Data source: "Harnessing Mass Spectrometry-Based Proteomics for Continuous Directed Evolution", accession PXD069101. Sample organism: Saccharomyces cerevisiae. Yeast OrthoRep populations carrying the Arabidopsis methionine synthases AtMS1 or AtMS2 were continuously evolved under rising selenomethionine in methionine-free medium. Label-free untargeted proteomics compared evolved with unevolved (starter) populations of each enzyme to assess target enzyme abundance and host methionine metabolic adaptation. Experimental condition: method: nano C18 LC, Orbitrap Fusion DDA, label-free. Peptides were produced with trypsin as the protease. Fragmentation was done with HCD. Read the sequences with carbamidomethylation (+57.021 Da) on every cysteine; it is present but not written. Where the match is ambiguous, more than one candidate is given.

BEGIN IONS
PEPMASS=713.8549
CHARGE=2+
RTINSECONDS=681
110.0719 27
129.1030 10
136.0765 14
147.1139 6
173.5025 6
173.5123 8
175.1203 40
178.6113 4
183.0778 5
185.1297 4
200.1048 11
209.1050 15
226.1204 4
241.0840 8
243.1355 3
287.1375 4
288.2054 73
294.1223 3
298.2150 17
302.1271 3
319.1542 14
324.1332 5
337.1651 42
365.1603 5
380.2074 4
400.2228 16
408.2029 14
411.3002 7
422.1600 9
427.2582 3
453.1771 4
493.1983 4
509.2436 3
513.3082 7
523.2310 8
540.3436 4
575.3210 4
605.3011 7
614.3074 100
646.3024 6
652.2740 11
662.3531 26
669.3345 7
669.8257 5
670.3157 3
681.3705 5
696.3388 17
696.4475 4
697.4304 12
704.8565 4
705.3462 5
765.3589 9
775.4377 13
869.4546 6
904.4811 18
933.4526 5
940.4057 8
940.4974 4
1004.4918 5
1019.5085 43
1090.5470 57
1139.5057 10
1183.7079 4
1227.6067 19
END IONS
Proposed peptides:
#1 AQHADEISTADLR 99%
Modifications: none
Calculated monoisotopic mass: 1425.6848 Da
Precursor error: +7.3 ppm
Explained intensity: 72%
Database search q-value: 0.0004
Protein match: S-adenosylmethionine synthase 2 (SAM2, P19358)
Residues: 196-208
Neutral mass: 1425.695 Da
Cleavage: one end was not made by the enzyme
Residues the ladder does not order: A1-Q2, T9-D11
Annotation: 614.3074 is y11++ | 288.2054 is y2 | 1090.5470 is y10 | 1019.5085 is y9 | 337.1651 is b3 | 175.1203 is y1 | 110.0719 is immonium H | 662.3531 is y6 | 1227.6067 is y11 | 904.4811 is y8 | 209.1050 is int HA | 319.1542 is b3-H2O | 408.2029 is b4 | 775.4377 is y7 | 200.1048 is b2 | 652.2740 is b6 | 1139.5057 is b11 | 765.3589 is b7 | 523.2310 is b5 | 669.3345 is y12-H2O++ | 605.3011 is y11-H2O++ | 705.3462 is p-NH3++ | 183.0778 is b2-NH3 | 324.1332 is int HAD | 669.8257 is y12-NH3++ | 453.1771 is int HADE | 704.8565 is p-H2O++ | 380.2074 is a4 | 575.3210 is y5 | 243.1355 is int EI